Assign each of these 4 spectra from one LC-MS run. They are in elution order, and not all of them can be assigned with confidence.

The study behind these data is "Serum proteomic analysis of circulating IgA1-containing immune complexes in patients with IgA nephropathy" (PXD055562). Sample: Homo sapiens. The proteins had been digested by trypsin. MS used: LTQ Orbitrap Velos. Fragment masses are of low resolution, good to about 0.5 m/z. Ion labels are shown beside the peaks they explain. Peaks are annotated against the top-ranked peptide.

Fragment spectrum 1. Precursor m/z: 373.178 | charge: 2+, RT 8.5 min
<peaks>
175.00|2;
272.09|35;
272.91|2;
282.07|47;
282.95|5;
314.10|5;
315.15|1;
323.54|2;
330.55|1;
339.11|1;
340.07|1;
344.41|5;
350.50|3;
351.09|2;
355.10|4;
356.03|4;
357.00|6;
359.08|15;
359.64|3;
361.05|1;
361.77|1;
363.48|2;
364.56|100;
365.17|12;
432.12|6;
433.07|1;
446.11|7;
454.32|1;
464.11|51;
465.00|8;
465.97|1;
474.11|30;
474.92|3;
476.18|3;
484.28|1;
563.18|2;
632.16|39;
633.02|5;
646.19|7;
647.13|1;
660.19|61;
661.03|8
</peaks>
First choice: no reliable match

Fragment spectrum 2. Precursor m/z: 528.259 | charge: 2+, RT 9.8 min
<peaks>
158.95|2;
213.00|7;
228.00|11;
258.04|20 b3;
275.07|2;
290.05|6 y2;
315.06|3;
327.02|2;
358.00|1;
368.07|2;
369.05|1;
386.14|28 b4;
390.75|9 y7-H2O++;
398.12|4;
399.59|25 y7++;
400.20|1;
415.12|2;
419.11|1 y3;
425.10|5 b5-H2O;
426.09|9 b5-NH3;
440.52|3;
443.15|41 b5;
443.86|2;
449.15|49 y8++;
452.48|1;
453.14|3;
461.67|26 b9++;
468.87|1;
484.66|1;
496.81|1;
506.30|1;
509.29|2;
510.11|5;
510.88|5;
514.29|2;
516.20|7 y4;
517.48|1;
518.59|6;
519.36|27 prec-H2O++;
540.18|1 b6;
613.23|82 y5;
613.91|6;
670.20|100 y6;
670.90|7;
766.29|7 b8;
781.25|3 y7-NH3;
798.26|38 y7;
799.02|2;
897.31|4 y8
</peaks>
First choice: SAVQGPPERD
Estimated probability: 0.99
Bonds covered: 8 of 9

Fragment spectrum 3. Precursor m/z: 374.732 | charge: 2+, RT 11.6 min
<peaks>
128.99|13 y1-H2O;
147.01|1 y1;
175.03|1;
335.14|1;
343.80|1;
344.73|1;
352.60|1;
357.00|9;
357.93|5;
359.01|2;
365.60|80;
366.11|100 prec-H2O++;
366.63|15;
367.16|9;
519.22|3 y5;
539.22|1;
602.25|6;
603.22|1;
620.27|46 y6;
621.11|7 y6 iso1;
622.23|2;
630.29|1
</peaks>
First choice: KTGTTLK
Estimated probability: 0.90
Bonds covered: 3 of 6

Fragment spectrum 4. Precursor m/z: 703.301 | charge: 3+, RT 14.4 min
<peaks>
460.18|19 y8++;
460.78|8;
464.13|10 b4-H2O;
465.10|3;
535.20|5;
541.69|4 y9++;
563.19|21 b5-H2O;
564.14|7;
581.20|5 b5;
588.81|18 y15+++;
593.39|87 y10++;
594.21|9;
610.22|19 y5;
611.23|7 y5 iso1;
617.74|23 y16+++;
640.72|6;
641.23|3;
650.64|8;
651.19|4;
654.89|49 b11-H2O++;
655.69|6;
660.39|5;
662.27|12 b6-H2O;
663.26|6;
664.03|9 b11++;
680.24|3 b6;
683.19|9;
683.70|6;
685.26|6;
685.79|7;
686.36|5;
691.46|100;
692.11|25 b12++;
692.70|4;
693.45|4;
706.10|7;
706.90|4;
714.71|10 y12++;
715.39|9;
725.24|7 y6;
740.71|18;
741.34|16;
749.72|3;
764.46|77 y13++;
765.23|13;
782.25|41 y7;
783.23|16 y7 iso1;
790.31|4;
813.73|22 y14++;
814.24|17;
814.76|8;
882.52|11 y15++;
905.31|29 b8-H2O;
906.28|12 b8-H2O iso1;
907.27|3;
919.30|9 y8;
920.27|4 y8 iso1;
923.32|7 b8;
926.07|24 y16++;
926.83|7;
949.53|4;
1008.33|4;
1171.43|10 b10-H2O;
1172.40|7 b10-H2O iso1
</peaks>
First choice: EQSHVVQDCYHGDGQSYR
Estimated probability: 0.99
Bonds covered: 11 of 17